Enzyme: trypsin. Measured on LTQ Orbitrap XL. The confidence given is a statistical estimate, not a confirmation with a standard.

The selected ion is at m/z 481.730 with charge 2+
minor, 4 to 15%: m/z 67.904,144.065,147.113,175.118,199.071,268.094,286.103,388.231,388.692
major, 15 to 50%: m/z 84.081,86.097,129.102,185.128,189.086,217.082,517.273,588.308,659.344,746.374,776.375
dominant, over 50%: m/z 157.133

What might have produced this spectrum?
DTSAAEVNR
Assignment confidence: 99%

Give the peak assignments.
y1 (175.118); a2 (189.086); b2-H2O (199.071); b2 (217.082); b3-H2O (286.103); y3 (388.231); y4 (517.273); y5 (588.308); y6 (659.344); y7 (746.374)

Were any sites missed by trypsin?
None present.